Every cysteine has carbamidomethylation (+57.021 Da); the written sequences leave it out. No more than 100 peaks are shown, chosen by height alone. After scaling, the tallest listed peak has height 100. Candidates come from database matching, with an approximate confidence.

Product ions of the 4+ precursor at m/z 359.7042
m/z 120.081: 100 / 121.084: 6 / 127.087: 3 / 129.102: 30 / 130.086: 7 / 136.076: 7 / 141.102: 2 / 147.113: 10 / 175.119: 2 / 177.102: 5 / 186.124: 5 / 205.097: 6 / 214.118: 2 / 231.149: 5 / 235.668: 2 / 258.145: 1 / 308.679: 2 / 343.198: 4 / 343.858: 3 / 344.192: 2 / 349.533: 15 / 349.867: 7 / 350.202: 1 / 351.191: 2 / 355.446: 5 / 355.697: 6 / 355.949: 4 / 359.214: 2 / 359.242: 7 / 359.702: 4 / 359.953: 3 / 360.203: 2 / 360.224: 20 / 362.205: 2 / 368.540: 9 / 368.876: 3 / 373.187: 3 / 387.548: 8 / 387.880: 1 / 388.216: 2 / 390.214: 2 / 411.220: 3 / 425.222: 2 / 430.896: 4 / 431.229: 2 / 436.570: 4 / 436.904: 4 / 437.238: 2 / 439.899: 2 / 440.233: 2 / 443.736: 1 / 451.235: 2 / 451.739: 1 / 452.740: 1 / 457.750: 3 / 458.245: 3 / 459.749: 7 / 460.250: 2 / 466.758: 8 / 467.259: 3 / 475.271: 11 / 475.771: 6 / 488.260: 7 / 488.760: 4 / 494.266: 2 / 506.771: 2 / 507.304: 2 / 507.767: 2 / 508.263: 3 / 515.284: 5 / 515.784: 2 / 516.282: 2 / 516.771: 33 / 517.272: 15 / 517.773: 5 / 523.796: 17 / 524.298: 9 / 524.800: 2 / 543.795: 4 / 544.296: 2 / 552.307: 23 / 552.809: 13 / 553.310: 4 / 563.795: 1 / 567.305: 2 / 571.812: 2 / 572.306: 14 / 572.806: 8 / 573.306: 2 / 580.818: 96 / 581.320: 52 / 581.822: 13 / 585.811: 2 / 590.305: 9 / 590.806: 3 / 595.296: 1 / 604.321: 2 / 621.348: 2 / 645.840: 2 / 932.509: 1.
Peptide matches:
1) KFGGPGARARYQK | 0.99
PTMs: none
Mass error: +2.3 ppm
Bond coverage: 6 of 12
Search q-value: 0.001
Species: Trichoplusia ni
Neutral mass: 1434.788 Da
What each peak is:
120.08,immonium F
121.08,immonium F isotope
129.10,y1-H2O
130.09,y1-NH3
136.08,immonium Y
147.11,y1
177.10,FG-CO internal
205.10,FG internal
258.15,y2-NH3
349.53,y9^3+
349.87,y9^3+ isotope
350.20,y9^3+ 2nd isotope
355.45,precursor-NH3^4+
355.70,precursor-NH3^4+ isotope
355.95,precursor-NH3^4+ 2nd isotope
359.70,precursor^4+
359.95,precursor^4+ isotope
360.20,precursor^4+ 2nd isotope
368.54,y10^3+
368.88,y10^3+ isotope
373.19,b4-NH3
387.55,y11^3+
387.88,y11^3+ isotope
388.22,y11^3+ 2nd isotope
390.21,b4
436.57,y12^3+
436.90,y12^3+ isotope
437.24,y12^3+ 2nd isotope
466.76,y8-NH3^2+
467.26,y8-NH3^2+ isotope
475.27,y8^2+
475.77,y8^2+ isotope
515.28,y9-NH3^2+
515.78,y9-NH3^2+ isotope
516.28,y9-NH3^2+ 2nd isotope
523.80,y9^2+
524.30,y9^2+ isotope
524.80,y9^2+ 2nd isotope
543.80,y10-NH3^2+
544.30,y10-NH3^2+ isotope
552.31,y10^2+
552.81,y10^2+ isotope
553.31,y10^2+ 2nd isotope
580.82,y11^2+
581.32,y11^2+ isotope
581.82,y11^2+ 2nd isotope
645.84,y12-NH3^2+
932.51,y8-NH3

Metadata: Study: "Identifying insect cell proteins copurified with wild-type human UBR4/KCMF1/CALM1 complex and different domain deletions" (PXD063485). Sample organism: Trichoplusia ni. Recorded for this sample: strain: High Five cells; material: purified recombinant human UBR4/KCMF1/CALM1 complex with copurified insect proteins; extract: HisTrap affinity and size-exclusion purification. The digesting enzyme was trypsin. Precursors were fragmented using HCD; instrument: Orbitrap Exploris 480.